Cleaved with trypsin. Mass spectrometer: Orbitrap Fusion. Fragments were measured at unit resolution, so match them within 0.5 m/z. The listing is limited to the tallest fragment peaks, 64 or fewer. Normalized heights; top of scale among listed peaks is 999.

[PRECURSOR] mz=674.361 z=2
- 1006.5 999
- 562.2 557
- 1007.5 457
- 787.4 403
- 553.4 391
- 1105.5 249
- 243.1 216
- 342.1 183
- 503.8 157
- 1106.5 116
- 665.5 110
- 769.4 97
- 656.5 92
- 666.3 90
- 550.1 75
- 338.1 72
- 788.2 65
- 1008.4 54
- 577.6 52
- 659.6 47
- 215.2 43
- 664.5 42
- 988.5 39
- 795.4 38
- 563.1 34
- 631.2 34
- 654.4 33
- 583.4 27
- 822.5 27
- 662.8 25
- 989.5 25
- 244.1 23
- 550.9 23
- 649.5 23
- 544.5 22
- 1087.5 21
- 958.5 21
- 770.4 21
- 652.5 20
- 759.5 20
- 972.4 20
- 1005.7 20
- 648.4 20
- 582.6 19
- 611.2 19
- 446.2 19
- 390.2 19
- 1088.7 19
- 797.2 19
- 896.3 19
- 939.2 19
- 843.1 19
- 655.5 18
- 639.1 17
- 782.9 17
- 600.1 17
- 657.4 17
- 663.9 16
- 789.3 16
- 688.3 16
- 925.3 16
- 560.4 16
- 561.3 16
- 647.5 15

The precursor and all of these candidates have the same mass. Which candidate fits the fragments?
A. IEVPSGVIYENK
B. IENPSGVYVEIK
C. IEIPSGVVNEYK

A
Ion matches (b and y): 13 for A, 4 for B and 5 for C.

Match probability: 99%
Peak assignments:
a2 215.2
b2 243.1
b3 342.1
y9++ 503.8
y4 or y10++ 553.4
b6 583.4
a7 654.4
precursor-H2O++ 665.5
y5 666.3
b8 795.4
y7 822.5
b9 958.5
y9-H2O 988.5
y9 1006.5
y9 M+1 1007.5
y10 1105.5
y10 M+1 1106.5